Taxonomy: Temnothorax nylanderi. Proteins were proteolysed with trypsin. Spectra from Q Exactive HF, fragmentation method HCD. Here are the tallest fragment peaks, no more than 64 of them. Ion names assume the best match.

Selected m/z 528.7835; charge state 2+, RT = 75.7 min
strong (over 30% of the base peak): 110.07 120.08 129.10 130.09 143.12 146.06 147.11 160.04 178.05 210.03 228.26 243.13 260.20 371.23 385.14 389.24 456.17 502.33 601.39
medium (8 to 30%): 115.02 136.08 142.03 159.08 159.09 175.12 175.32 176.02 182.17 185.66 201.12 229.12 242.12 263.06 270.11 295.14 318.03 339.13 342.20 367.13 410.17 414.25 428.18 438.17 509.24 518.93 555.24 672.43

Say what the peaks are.
147.11: y1
260.20: y2
389.24: y3
502.33: y4
601.39: y5
672.43: y6
270.11: b3
385.14: b4
456.17: b5
555.24: b6
129.10: y1-H2O
130.09: y1-NH3
371.23: y3-H2O
367.13: b4-H2O
438.17: b5-H2O
242.12: a3
428.18: a5
159.08: int. GT
243.13: int. IE
342.20: int. VIE

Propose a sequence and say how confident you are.
[-17.0265]-QGTDAVIEIK, 0.99

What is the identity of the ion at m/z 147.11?
Peak at m/z 147.11, assigned y1: the last residue (K), charge 1+.

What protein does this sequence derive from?
Ecdysteroid-regulated 16 kDa protein (LOC112464419, A0A6J1R216, Temnothorax curvispinosus), residues 50 to 59; it is shared, with other genes numbering 1.